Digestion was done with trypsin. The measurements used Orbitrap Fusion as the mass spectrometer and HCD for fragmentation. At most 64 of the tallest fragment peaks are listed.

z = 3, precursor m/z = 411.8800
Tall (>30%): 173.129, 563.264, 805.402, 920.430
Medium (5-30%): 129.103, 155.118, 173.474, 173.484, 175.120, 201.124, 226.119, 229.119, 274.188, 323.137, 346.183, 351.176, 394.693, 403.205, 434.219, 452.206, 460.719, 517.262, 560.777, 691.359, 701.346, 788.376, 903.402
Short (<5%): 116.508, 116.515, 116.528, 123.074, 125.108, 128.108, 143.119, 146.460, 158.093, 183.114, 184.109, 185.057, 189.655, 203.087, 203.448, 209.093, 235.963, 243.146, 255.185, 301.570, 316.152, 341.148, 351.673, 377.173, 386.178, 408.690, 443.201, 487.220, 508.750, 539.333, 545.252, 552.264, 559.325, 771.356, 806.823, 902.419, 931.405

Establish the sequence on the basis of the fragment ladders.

Precursor (3+) at m/z 411.8800: neutral mass 1232.618 Da.

y series, read from the C-terminus, beginning at water plus a proton (19.018):
y1 175.120: +156.102 = R
y2 274.188: +99.068 = V
y3 434.219: +160.031 = C(+57.02)
y4 563.264: +129.045 = E
y5 691.359: +128.095 = K
y6 805.402: +114.043 = N
y7 920.430: +115.028 = D
Last y -> MH+ (whole peptide): 313.20 = a gap, left open

Sequence with mass gaps: {313.20}DNKEC[+57.0215]VR.

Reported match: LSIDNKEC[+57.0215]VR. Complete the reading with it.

LSI accounts for the 313.20 gap (calc. 313.200).
Total: 1232.618 Da calculated, 1232.618 Da from the precursor.

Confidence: 0.99
Labelled peaks: 173.129 a2; 920.430 y7; 563.264 y4; 805.402 y6; 434.219 y3; 201.124 b2; 903.402 y7-NH3; 691.359 y5; 175.120 y1; 460.719 y7++; 560.777 y9++; 403.205 y6++; 346.183 y5++; 452.206 y7-NH3++; 517.262 y8++; 394.693 y6-NH3++; 788.376 y6-NH3; 274.188 y2; 229.119 int(ID); 316.152 int(SID); 158.093 y1-NH3; 183.114 b2-H2O; 545.252 y4-H2O; 902.419 y7-H2O; 552.264 y9-NH3++; 243.146 int(NK); 487.220 int(DNKE); 508.750 y8-NH3++